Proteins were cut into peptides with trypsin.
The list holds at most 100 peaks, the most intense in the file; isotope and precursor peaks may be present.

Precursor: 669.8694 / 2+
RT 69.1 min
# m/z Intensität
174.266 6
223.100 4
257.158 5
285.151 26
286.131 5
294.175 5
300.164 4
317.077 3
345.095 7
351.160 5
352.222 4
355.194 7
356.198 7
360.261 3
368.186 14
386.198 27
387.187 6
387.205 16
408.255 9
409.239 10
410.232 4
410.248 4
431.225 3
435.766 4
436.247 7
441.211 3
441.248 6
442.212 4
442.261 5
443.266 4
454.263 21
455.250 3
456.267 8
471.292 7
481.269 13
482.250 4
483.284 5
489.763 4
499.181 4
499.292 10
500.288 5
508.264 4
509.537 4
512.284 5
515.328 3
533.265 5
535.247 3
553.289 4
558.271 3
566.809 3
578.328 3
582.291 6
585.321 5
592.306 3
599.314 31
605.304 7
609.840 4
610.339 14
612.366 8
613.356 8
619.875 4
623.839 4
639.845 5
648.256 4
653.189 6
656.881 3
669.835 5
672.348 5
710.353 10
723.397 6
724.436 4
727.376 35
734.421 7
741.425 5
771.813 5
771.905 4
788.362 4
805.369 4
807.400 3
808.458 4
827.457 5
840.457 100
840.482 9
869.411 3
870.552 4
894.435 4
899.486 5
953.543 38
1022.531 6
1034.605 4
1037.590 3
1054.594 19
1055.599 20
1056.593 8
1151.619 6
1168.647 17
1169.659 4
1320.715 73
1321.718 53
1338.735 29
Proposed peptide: (cam)-INTILQSAFFK (strong, 90%)
Modified residues: carbamidomethylation on the N-terminus; Elemental formula: C63H99N15O17; Error: -7.5 ppm; Explained intensity: 50%; Order taken from the database: F10-K11
What each peak is: 840.457 = y7; 953.543 = y8; 727.376 = y6; 599.314 = y5; 1338.735 = p; 386.198 = b3; 285.151 = b2; 1055.599 = y9+i; 1054.594 = y9; 1168.647 = y10; 368.186 = b3-H2O; 481.269 = b4-H2O; 710.353 = y6-NH3; 499.292 = b4; 1056.593 = y9+2i; 612.366 = b5; 355.194 = y6-H2O²⁺; 471.292 = a4; 1151.619 = y10-NH3; 723.397 = b6-NH3; 582.291 = y5-NH3; 441.248 = y3; 294.175 = y2; 442.261 = int. NTIL; 512.284 = y4; 827.457 = b7; 257.158 = a2; 1169.659 = y10+i; 482.250 = b4-NH3; 300.164 = y5²⁺